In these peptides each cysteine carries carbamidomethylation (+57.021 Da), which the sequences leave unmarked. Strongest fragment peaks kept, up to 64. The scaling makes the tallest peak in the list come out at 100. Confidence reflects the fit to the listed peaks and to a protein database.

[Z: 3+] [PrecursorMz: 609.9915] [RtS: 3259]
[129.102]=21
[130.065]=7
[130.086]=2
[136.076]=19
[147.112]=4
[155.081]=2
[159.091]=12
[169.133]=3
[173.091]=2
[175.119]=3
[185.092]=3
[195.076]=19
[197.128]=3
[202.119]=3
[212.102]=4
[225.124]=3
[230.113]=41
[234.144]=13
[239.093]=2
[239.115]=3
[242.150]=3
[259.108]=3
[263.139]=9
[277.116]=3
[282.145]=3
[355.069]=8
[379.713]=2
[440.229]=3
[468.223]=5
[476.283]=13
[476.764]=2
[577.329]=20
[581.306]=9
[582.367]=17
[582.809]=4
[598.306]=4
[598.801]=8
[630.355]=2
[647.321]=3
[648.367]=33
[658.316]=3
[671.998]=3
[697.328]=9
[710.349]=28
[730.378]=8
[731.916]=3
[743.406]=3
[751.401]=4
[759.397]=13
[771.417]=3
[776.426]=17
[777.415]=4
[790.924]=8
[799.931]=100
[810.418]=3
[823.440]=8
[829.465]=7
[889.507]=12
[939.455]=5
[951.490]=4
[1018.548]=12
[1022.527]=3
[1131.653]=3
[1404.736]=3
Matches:
- TQPPSWLELQATK[GG]SK (confidence 99%)
Formula: C81H130N22O26
Calculated mass: 1826.9527 Da
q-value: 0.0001
From protein: Unconventional myosin-VIIa (Myo7a, P97479)
Location: 1241-1255
Organism: Mus musculus
Measured neutral mass: 1826.953 Da
Order not shown by the fragments: T1-Q2, S5-W6
Ion assignments: 147.112 [y1], 234.144 [y2], 476.283 [y3], 577.329 [y4], 648.367 [y5], 776.426 [y6], 889.507 [y7], 1018.548 [y8], 1404.736 [y11], 751.401 [y12++], 799.931 [y13++], 230.113 [b2], 697.328 [b6], 810.418 [b7], 939.455 [b8], 129.102 [y1-H2O], 130.086 [y1-NH3], 630.355 [y5-H2O], 759.397 [y6-NH3], 379.713 [y6-H2O++], 790.924 [y13-H2O++], 212.102 [b2-H2O], 202.119 [a2], 155.081 [int AT-H2O], 173.091 [int AT], 185.092 [int PS], 242.150 [int LQ], 282.145 [int PPS], 468.223 [int PPSW], 581.306 [int PPSWL], 710.349 [int PPSWLE], 159.091 [W immonium]

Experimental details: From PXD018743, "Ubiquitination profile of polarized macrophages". Organism: Mus musculus. Sample details: material: macrophages; treatment: lipopolysaccharide; extract: K-ε-GG ubiquitin remnant peptide enrichment. The protein sample was treated with trypsin for digestion. Instrument: Q Exactive, HCD.